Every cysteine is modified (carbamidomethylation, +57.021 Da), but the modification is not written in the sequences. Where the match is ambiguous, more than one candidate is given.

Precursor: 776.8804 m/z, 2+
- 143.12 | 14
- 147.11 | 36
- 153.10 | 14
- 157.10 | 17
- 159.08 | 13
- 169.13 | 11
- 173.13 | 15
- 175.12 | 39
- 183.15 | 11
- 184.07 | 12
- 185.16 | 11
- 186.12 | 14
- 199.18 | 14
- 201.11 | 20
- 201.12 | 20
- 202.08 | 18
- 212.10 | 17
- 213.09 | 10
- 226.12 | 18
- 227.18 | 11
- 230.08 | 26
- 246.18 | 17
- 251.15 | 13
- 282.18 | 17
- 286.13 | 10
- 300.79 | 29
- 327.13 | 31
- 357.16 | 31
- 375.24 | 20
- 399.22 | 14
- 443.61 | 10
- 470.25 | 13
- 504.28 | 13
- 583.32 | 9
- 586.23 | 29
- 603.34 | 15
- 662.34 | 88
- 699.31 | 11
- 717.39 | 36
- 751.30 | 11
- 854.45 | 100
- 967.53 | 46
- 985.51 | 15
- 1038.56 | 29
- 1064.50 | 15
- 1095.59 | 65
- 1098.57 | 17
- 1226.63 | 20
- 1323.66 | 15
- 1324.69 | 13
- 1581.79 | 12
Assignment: NDPMGAIHNVESLR
Confidence: 0.99
Modified residues: none | Calculated mass: 1551.7464 Da | Precursor mass error: -0.1 ppm | Bond coverage: 11 of 13 | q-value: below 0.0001 | From protein: Mitochondrial chaperone BCS1 (Bcs1l, A6JVV4) | Position in protein: 405-418 | Taxon: Rattus norvegicus | Order not shown by the fragments: N1-D2, S12-L13
Annotation:
y(1) +R	175.12
y(3) +SL	375.24
y(4) +E	504.28
y(5) +V	603.34
y(6) +N	717.39
y(7) +H	854.45
y(8) +I	967.53
y(9) +A	1038.56
y(10) +G	1095.59
y(11) +M	1226.63
y(12)++ +P	662.34
b(2) +ND	230.08
b(3) +P	327.13
b(6) +MGA	586.23
b(7) +I	699.31
a(2)	202.08
int. SL-CO	173.13
int. SL	201.12
int. DP	213.09
int. IH	251.15
int. PMGA	357.16

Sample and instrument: Material from Rattus norvegicus was analysed. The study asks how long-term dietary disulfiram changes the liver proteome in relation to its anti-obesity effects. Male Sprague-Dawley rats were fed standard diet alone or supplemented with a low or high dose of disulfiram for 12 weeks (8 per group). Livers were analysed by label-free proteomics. Experimental condition: strain: Sprague-Dawley; material: liver; treatment: disulfiram; dose: 100 mg/kg body weight; medium: standard diet; time: 12 weeks. The proteins had been digested by trypsin. Setup: Q Exactive, HCD.